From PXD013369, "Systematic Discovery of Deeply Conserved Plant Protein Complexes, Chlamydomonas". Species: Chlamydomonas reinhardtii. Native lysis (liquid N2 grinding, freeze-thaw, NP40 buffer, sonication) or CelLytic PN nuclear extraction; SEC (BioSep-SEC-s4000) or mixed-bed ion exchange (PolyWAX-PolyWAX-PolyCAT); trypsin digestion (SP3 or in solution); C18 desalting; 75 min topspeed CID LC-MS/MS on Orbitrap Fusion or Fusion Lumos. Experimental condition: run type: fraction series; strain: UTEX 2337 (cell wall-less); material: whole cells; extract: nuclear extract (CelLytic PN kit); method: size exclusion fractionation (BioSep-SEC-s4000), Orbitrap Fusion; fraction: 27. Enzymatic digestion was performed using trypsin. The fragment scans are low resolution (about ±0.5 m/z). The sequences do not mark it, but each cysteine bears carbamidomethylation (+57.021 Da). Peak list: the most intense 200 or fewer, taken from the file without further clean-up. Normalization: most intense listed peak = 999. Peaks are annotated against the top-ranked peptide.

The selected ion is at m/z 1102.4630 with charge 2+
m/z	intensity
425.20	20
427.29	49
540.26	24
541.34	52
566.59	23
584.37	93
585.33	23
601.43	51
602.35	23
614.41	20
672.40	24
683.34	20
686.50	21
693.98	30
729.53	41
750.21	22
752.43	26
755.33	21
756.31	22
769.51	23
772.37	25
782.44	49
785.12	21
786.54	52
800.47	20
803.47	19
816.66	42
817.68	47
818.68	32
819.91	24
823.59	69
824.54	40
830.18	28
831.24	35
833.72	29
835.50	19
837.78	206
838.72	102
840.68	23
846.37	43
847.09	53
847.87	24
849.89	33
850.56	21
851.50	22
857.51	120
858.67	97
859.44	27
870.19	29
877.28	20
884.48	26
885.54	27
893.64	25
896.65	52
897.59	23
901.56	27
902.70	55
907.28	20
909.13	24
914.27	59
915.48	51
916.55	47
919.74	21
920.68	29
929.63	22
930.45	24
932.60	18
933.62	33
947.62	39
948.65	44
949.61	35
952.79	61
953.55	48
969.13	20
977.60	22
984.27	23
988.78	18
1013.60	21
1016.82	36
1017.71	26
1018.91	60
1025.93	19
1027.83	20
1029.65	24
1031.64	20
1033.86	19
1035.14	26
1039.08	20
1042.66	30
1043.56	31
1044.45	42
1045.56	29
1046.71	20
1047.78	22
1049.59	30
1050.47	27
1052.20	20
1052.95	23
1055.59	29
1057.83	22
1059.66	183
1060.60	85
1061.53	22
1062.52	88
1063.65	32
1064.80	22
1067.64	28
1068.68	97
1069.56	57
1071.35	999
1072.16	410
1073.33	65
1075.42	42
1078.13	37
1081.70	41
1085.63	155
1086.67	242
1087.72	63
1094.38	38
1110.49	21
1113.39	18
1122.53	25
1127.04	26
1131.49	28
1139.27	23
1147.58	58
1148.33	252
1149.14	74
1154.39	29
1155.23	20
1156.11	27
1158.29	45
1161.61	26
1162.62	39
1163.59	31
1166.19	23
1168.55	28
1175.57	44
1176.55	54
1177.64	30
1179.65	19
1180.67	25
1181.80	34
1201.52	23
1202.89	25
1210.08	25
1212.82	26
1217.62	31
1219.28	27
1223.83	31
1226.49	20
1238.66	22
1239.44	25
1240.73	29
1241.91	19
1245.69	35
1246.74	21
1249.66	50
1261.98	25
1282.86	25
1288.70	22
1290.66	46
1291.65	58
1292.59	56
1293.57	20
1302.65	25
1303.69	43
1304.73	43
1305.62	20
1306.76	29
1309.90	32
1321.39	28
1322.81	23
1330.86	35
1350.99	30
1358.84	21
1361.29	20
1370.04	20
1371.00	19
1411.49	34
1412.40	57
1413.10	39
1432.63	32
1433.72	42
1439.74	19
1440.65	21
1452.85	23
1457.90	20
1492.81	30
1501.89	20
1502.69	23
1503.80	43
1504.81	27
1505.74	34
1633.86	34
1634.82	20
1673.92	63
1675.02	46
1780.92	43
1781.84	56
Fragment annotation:
425.20  y3
540.26  y4
857.51  y7
914.27  y8
1502.69  y13
1161.61  b11
1290.66  b12
755.33  b8-18
884.48  b9-18
Assignment: TAETGLEAEKMEGGMEDM(+15.99)MK
Chance of being right: 0.30
Could also be: TAETGLEAEKMEGGM(+15.99)EDMMK - 0.30; TAETGLEAEKMEGGMEDMM(+15.99)K - 0.25
The doubt is over which residue is modified.
Observed mass: 2202.911 Da